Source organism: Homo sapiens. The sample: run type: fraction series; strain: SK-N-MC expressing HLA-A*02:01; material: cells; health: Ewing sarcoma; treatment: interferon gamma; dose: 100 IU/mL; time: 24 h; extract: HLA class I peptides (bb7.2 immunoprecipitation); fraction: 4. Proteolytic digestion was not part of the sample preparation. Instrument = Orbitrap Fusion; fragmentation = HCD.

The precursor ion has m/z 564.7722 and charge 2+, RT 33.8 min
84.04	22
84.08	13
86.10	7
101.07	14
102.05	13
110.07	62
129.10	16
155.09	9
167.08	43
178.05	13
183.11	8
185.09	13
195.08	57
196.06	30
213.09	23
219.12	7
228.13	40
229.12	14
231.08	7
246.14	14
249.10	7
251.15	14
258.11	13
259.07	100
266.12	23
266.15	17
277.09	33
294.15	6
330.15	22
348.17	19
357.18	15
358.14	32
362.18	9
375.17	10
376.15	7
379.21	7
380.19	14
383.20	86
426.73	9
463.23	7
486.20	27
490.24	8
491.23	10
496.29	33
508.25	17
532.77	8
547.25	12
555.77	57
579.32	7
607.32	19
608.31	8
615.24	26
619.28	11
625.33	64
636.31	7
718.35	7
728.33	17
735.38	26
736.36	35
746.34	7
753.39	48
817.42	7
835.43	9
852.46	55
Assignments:
246.14	y2 +QV
383.20	y3 +H
496.29	y4 +I
625.33	y5 +E
753.39	y6 +Q
852.46	y7 +V
426.73	y7++
277.09	b2 +EM(ox)
376.15	b3 +V
746.34	b6 +QEI
228.13	y2-H2O
229.12	y2-NH3
607.32	y5-H2O
735.38	y6-H2O
736.36	y6-NH3
835.43	y7-NH3
213.09	b2-CH4SO
259.07	b2-H2O
358.14	b3-H2O
486.20	b4-H2O
615.24	b5-H2O
728.33	b6-H2O
102.05	a1
532.77	precursor-CH4SO++
555.77	precursor-H2O++
251.15	internal IH
258.11	internal QE
266.12	internal HQ
357.18	internal VQE
362.18	internal EIH-H2O
375.17	internal M(ox)VQ
379.21	internal IHQ
380.19	internal EIH
508.25	internal QEIH
84.04	Imm-E-H2O
86.10	Imm-L/I
101.07	Imm-Q
110.07	Imm-H
Leading candidate: EM(ox)VQEIHQV - very high
PTMs: oxidation on M2; Formula: C47H77N13O17S; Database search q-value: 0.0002; From protein: Clustered mitochondria protein homolog (CLUH, O75153); Location: 68-76; Taxon: Homo sapiens; Residues the ladder does not order: E1-M2, Q8-V9